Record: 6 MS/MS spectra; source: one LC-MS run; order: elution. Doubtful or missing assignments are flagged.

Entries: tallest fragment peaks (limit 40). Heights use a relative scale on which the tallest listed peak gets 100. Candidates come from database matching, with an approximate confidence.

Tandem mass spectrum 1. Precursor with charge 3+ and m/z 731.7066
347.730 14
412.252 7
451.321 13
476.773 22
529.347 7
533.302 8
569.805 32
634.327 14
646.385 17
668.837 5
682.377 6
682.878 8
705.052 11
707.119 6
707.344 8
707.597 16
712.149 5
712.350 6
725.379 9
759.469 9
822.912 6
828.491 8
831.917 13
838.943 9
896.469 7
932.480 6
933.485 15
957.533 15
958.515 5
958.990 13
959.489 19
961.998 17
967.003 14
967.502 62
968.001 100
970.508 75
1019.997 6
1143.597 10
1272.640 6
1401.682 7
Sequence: [TMTpro]-NNIIS[Phospho]EGEEESRK[TMTpro]
Assignment confidence: 99%
PTMs: a TMTpro tag on the N-terminus, phosphorylation on S5 and a TMTpro tag on K13
Precursor error: +0.4 ppm
Source protein: Inhibitor of growth protein N-terminal histone-binding domain-containing protein (PF3D7_1017600, Q8IJM3)
Protein positions: 262-274
Marked peaks:
347.730 14 y3++
412.252 7 y4++
451.321 13 y1
476.773 22 y5++
529.347 7 ?
533.302 8 b2
569.805 32 y7++
634.327 14 y8++
646.385 17 b3
668.837 5 y9-H3PO4++
682.377 6 ?
682.878 8 ?
705.052 11 ?
707.119 6 ?
707.344 8 ?
707.597 16 ?
712.149 5 ?
712.350 6 ?
725.379 9 y10-H3PO4++
759.469 9 b4
822.912 6 b12-H3PO4++
828.491 8 b5-H3PO4
831.917 13 ?
838.943 9 y12-H3PO4++
896.469 7 ?
932.480 6 ?
933.485 15 ?
957.533 15 b6-H3PO4
958.515 5 ?
958.990 13 ?
959.489 19 ?
961.998 17 ?
967.003 14 ?
967.502 62 ?
968.001 100 ?
970.508 75 ?
1019.997 6 ?
1143.597 10 b8-H3PO4
1272.640 6 b9-H3PO4
1401.682 7 b10-H3PO4

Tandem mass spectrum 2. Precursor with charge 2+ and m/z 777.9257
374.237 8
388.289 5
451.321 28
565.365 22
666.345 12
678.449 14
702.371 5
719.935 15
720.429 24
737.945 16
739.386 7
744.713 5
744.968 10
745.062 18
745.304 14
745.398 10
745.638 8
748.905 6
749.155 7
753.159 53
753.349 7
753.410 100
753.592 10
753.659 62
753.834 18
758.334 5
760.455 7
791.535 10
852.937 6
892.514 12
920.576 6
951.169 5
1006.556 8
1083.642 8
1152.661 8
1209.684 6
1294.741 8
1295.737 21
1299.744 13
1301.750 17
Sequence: [TMTpro]-S[Phospho]YELLNK[TMTpro]
Assignment confidence: 99%
PTMs: a TMTpro tag on the N-terminus, phosphorylation on S1 and a TMTpro tag on K7
Precursor error: +1.1 ppm
Source protein: Inner membrane complex protein 1c, putative (PF3D7_1003600, Q8IK01)
Protein positions: 208-214
Marked peaks:
374.237 8 ?
388.289 5 ?
451.321 28 y1
565.365 22 y2
666.345 12 b3-H3PO4
678.449 14 y3
702.371 5 ?
719.935 15 ?
720.429 24 ?
737.945 16 ?
739.386 7 ?
744.713 5 ?
744.968 10 ?
745.062 18 ?
745.304 14 ?
745.398 10 ?
745.638 8 ?
748.905 6 ?
749.155 7 ?
753.159 53 ?
753.349 7 ?
753.410 100 ?
753.592 10 ?
753.659 62 ?
753.834 18 ?
758.334 5 ?
760.455 7 ?
791.535 10 y4
852.937 6 ?
892.514 12 b5-H3PO4
920.576 6 y5
951.169 5 ?
1006.556 8 b6-H3PO4
1083.642 8 y6
1152.661 8 ?
1209.684 6 ?
1294.741 8 ?
1295.737 21 ?
1299.744 13 ?
1301.750 17 ?

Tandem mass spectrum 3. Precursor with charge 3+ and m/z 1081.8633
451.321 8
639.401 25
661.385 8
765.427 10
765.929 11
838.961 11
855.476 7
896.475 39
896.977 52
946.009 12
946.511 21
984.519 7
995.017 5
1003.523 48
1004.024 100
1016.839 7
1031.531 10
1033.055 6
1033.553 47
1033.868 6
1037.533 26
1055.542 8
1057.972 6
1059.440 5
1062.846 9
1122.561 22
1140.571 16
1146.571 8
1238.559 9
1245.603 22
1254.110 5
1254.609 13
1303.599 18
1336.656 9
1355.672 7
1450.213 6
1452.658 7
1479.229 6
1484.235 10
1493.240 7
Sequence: [TMTpro]-NIESGK[TMTpro]YEFDVDSS[Phospho]ETDSTK[TMTpro]
Assignment confidence: 75%
Lower-ranked matches: [TMTpro]-NIESGK[TMTpro]YEFDVDS[Phospho]SETDSTK[TMTpro], probability 20%
Source protein: Exported protein 2 (PF3D7_1471100, Q8IKC8)
Protein positions: 222-241
Marked peaks for the leading candidate:
451.321 8 y1
639.401 25 y3
661.385 8 b3
765.427 10 b8++
765.929 11 b8++ isotope
838.961 11 b9++
855.476 7 y5
896.475 39 b10++
896.977 52 b10++ isotope
946.009 12 b11++
946.511 21 b11++ isotope
984.519 7 y6
995.017 5 b12-NH3++
1003.523 48 b12++
1004.024 100 b12++ isotope
1016.839 7 ?
1031.531 10 ?
1033.055 6 ?
1033.553 47 ?
1033.868 6 ?
1037.533 26 ?
1055.542 8 ?
1057.972 6 ?
1059.440 5 ?
1062.846 9 ?
1122.561 22 ?
1140.571 16 y8-H3PO4
1146.571 8 ?
1238.559 9 y8
1245.603 22 ?
1254.110 5 b17-H3PO4++
1254.609 13 b17-H3PO4++ isotope
1303.599 18 ?
1336.656 9 ?
1355.672 7 ?
1450.213 6 ?
1452.658 7 y10
1479.229 6 ?
1484.235 10 ?
1493.240 7 ?

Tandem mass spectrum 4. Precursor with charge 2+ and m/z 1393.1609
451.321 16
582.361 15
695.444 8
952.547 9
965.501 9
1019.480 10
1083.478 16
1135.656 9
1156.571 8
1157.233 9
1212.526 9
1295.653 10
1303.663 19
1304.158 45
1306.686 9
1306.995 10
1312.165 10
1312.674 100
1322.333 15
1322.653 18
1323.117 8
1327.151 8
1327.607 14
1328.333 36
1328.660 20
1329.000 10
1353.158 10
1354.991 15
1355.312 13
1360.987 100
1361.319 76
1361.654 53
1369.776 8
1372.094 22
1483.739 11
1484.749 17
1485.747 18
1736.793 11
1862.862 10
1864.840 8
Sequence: [TMTpro]-VM[Oxidation]QC[Carbamidomethyl]EDENNLS[Phospho]IEQIMK[TMTpro]
Assignment confidence: 90%
PTMs: a TMTpro tag on the N-terminus, oxidation on M2, carbamidomethylation on C4, phosphorylation on S11 and a TMTpro tag on K17
Precursor error: +1.5 ppm
Source protein: Uncharacterized protein (PF3D7_1014900, Q8IJP6)
Protein positions: 2202-2218
Marked peaks:
451.321 16 y1
582.361 15 y2
695.444 8 y3
952.547 9 y5
965.501 9 ?
1019.480 10 b6-CH4SO
1083.478 16 b6
1135.656 9 ?
1156.571 8 ?
1157.233 9 ?
1212.526 9 b7
1295.653 10 ?
1303.663 19 ?
1304.158 45 ?
1306.686 9 ?
1306.995 10 ?
1312.165 10 ?
1312.674 100 ?
1322.333 15 ?
1322.653 18 ?
1323.117 8 ?
1327.151 8 ?
1327.607 14 ?
1328.333 36 ?
1328.660 20 ?
1329.000 10 ?
1353.158 10 ?
1354.991 15 ?
1355.312 13 ?
1360.987 100 ?
1361.319 76 ?
1361.654 53 ?
1369.776 8 ?
1372.094 22 ?
1483.739 11 ?
1484.749 17 ?
1485.747 18 ?
1736.793 11 ?
1862.862 10 ?
1864.840 8 b13-H3PO4

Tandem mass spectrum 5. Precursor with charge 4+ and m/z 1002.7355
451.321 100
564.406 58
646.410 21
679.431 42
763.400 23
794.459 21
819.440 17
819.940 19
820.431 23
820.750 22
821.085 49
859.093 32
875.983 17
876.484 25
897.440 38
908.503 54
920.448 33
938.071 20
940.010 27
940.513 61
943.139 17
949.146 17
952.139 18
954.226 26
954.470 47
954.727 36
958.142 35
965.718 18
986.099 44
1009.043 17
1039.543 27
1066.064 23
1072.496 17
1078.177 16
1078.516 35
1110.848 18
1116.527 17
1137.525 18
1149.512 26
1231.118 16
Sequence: [TMTpro]-LIDSVYEERDIIQHNTNDDNS[Phospho]LMNDDIK[TMTpro]
Assignment confidence: 60%
Lower-ranked matches: [TMTpro]-LIDSVYEERDIIQHNT[Phospho]NDDNSLMNDDIK[TMTpro], probability 30%
Source protein: Vacuolar fusion protein MON1, putative (PF3D7_1352800, Q8IDH2)
Protein positions: 31-58
Marked peaks for the leading candidate:
451.321 100 y1
564.406 58 y2
646.410 21 b3
679.431 42 y3
763.400 23 ?
794.459 21 y4
819.440 17 b11++
819.940 19 b11++ isotope
820.431 23 ?
820.750 22 b18+++
821.085 49 b18+++ isotope
859.093 32 b19+++
875.983 17 b12++
876.484 25 b12++ isotope
897.440 38 ?
908.503 54 y5
920.448 33 ?
938.071 20 ?
940.010 27 b13++
940.513 61 ?
943.139 17 ?
949.146 17 ?
952.139 18 ?
954.226 26 ?
954.470 47 ?
954.727 36 ?
958.142 35 ?
965.718 18 ?
986.099 44 ?
1009.043 17 ?
1039.543 27 y6
1066.064 23 ?
1072.496 17 ?
1078.177 16 ?
1078.516 35 ?
1110.848 18 ?
1116.527 17 ?
1137.525 18 ?
1149.512 26 ?
1231.118 16 ?

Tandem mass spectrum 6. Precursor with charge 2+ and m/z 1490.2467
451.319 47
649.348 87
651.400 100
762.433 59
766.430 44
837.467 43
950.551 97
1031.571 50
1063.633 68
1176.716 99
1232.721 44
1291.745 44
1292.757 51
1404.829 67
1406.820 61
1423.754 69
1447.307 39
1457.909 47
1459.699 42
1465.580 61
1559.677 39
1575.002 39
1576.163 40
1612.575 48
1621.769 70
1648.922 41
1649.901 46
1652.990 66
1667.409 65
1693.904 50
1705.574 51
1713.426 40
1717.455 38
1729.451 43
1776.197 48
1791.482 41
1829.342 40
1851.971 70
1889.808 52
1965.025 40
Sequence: [TMTpro]-TQDISS[Phospho]ISDEDIDIILADAEK[TMTpro]
Assignment confidence: 50%
Lower-ranked matches: [TMTpro]-TQDIS[Phospho]SISDEDIDIILADAEK[TMTpro], probability 35%; [TMTpro]-TQDISSIS[Phospho]DEDIDIILADAEK[TMTpro], probability 15%
Source protein: Chromatin remodeling protein (PF3D7_1104200, Q8IIW0)
Protein positions: 807-827
Marked peaks for the leading candidate:
451.319 47 y1
649.348 87 b3
651.400 100 y3
762.433 59 b4
766.430 44 y4
837.467 43 y5
950.551 97 y6
1031.571 50 b7-H3PO4
1063.633 68 y7
1176.716 99 y8
1232.721 44 ?
1291.745 44 y9
1292.757 51 y9 isotope
1404.829 67 y10
1406.820 61 ?
1423.754 69 ?
1447.307 39 ?
1457.909 47 ?
1459.699 42 ?
1465.580 61 ?
1559.677 39 ?
1575.002 39 ?
1576.163 40 ?
1612.575 48 ?
1621.769 70 ?
1648.922 41 ?
1649.901 46 ?
1652.990 66 ?
1667.409 65 ?
1693.904 50 ?
1705.574 51 ?
1713.426 40 ?
1717.455 38 ?
1729.451 43 ?
1776.197 48 ?
1791.482 41 ?
1829.342 40 ?
1851.971 70 ?
1889.808 52 ?
1965.025 40 ?

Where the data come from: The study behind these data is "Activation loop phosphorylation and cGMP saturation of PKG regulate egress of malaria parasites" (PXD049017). The specimen is from Plasmodium falciparum 3D7. Conditions of this sample: strain: 3D7; material: schizonts; treatment: compound 2 for 2 h then washout for 15 min; extract: phosphopeptides (SMOAC TiO2 and Fe-NTA), high pH reversed-phase fraction; tmt mix: PKG-GFP control, pkg T695A and pkg T695E lines (rapamycin treated), 3 biological x 2 technical replicates; fraction: 4. Digestion protease: trypsin. Peptides were fragmented with CID and the spectra were recorded on Orbitrap Eclipse.